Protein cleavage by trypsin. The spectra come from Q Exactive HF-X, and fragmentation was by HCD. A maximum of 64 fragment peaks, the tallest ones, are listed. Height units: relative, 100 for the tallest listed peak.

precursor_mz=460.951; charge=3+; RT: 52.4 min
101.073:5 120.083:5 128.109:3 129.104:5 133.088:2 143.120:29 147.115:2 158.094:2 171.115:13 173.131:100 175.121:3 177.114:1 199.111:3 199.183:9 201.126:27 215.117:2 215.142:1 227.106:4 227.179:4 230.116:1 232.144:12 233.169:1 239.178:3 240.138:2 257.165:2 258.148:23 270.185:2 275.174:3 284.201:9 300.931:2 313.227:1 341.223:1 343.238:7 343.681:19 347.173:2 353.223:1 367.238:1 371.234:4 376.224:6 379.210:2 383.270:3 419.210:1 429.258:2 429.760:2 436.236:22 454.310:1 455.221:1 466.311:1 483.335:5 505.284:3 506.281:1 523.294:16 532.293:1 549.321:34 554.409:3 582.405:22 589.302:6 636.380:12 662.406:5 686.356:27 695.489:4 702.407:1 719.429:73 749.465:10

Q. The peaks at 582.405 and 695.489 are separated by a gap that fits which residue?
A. The step is 113.084; leucine or isoleucine (L/I) has residue mass 113.084 and matches it.

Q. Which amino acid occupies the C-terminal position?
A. Arginine (R).

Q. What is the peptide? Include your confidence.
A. KAIGLVIPELDGR 0.99

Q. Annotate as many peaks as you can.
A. [(175.121, "y(1)+"), (232.144, "y(2)+"), (347.173, "y(3)+"), (589.302, "y(5)+"), (686.356, "y(6)+"), (343.681, "y(6)++"), (313.227, "b(3)+"), (483.335, "b(5)+"), (582.405, "b(6)+"), (695.489, "b(7)+"), (158.094, "y(1)-NH3+"), (215.117, "y(2)-NH3+"), (353.223, "b(4)-NH3+"), (177.114, "b(4)-NH3++"), (466.311, "b(5)-NH3+"), (233.169, "b(5)-H2O++"), (554.409, "a(6)+")]